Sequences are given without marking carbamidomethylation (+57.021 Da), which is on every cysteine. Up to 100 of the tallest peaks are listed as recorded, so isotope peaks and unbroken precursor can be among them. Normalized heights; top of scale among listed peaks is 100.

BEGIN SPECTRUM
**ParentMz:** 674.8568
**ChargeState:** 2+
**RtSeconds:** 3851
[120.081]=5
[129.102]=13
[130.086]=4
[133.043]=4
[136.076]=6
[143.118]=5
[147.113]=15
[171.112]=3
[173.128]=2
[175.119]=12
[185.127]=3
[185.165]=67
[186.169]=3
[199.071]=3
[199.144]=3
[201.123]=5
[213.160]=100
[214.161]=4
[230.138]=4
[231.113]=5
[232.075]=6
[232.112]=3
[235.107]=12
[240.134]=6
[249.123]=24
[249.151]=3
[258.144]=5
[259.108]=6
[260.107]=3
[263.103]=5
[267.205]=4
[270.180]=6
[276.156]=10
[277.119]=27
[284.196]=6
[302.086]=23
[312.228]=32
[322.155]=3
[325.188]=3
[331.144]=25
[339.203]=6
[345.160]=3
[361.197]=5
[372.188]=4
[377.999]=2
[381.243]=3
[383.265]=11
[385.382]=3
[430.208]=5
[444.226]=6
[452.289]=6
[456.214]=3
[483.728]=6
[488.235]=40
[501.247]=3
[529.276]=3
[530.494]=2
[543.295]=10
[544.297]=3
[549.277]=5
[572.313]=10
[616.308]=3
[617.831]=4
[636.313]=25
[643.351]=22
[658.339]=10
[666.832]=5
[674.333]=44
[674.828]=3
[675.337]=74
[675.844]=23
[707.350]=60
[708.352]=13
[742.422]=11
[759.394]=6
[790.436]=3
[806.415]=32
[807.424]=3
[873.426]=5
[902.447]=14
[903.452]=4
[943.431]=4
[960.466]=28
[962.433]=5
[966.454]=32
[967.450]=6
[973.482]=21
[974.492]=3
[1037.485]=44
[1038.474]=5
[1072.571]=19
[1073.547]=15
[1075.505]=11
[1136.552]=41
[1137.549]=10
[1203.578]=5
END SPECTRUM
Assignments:
y1 +R: 175.119
y2 +M[Oxidation]: 322.155
y4 +NI: 549.277
y5 +S: 636.313
y6 +A: 707.350
y7 +V: 806.415
y8 +C: 966.454
y8++: 483.728
y9 +A: 1037.485
y10 +V: 1136.552
b2 +IV: 213.160
b3 +V: 312.228
b4 +A: 383.265
b5 +C: 543.295
y5-CH4SO: 572.313
y6-CH4SO: 643.351
y7-CH4SO: 742.422
y8-CH4SO: 902.447
y9-CH4SO: 973.482
a2: 185.165
internal VA-CO: 143.118
internal VA: 171.112
internal VV: 199.144
internal AC: 232.075
internal CV-CO: 232.112
internal VAS-H2O: 240.134
internal VAS: 258.144
internal CV: 260.107
internal VVA: 270.180
internal VAC: 331.144
internal VASN: 372.188
internal VVAC: 430.208
imm. C(cam): 133.043
a2 iso1: 186.169
b2 iso1: 214.161
b5 iso1: 544.297
y6 iso1: 708.352
y7 iso1: 807.424
y8-CH4SO iso1: 903.452
y8 iso1: 967.450
y9-CH4SO iso1: 974.492
y10 iso1: 1137.549
ID: IVVACVASNIM[Oxidation]R (confident)
Mods: oxidation on M11
Formula: C56H101N17O17S2
Calculated monoisotopic mass: 1347.7003 Da
Error: -0.9 ppm
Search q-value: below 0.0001
Protein match: Ribonuclease J (rnj, A0A3Q8CYS2)
Protein positions: 223-234
Protein's organism: Liquorilactobacillus hordei
Measured neutral mass: 1347.699 Da
Order taken from the database: I1-V2, N9-I10
Another precursor seems to contribute: EFISNTGLPDEK/2 at m/z 675.33, with y1 147.113, y2 276.156, b2 277.119, y4 488.235, y6 658.339, y8 873.426, y9 960.466, y10 1073.547

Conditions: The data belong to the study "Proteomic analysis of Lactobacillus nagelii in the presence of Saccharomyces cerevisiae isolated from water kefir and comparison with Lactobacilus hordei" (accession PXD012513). Sample details: organism: Liquorilactobacillus hordei; strain: TMW 1.1822; material: whole culture cells; treatment: none (single culture); time: 10 hour; medium: water kefir medium. Cleavage enzyme: trypsin. Spectra were acquired by HCD fragmentation; the instrument was Q Exactive HF.